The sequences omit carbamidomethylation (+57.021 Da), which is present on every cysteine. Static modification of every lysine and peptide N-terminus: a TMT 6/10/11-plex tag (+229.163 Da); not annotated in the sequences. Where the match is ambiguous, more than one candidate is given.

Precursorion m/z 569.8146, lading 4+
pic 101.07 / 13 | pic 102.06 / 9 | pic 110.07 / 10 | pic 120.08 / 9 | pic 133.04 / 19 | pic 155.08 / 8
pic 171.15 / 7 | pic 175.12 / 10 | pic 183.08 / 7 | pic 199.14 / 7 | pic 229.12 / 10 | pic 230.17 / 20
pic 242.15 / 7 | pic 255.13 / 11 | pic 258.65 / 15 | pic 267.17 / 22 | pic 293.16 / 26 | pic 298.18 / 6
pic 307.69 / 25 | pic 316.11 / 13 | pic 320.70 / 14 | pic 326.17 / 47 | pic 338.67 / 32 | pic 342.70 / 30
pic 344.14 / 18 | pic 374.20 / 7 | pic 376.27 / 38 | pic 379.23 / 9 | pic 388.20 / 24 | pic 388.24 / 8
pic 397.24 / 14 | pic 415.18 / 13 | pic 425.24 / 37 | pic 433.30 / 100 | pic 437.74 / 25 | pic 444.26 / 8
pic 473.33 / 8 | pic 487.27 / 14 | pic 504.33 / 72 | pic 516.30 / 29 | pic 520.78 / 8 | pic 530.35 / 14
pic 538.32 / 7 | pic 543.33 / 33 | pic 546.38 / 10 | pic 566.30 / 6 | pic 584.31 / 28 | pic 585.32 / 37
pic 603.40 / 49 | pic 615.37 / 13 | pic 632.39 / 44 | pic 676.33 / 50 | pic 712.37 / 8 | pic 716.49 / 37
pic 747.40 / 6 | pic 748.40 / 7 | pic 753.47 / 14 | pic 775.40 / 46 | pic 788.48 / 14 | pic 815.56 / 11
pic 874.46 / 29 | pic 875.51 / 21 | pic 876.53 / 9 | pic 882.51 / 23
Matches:
#1 SAQCVVVEDAISGVQAGK | 99%
Elemental formula: C91[13C]8H168N24[15N]2O32S; Calculated monoisotopic mass: 2275.2248 Da; Error: +2.0 ppm; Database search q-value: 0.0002; Organism: Oceanidesulfovibrio marinus; Measured neutral mass: 2275.229 Da; Residues whose order the peaks leave open: S1-A2, V7-I11, G13-V14
Marked peaks: y1 376.27 | y2 433.30 | y3 504.33 | y4 632.39 | y6 788.48 | y7 875.51 | b2 388.24 | b3 516.30 | b4 676.33 | b5 775.40 | b6 874.46 | y4-17 615.37 | a5 747.40 | internal-EDA 316.11 | internal-VED 344.14 | internal-VEDA 415.18 | Q immonium 101.07 | E immonium 102.06 | C(cam) immonium 133.04 | cleaved tag 230.17
Likely also present: VDVPIELQGTPPGR (3+, m/z 569.66): y1 175.12 | b2 444.26 | b3 543.33 | y6 584.31 | y7 712.37 | b5 753.47 | b6 882.51

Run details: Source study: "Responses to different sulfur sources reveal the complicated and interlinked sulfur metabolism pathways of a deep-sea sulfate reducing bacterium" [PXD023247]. The sample was taken from Oceanidesulfovibrio marinus. The sample: run type: fraction series; strain: CS1; material: cells. Cleaved with trypsin. Instrument: Q Exactive Plus; fragmentation: HCD.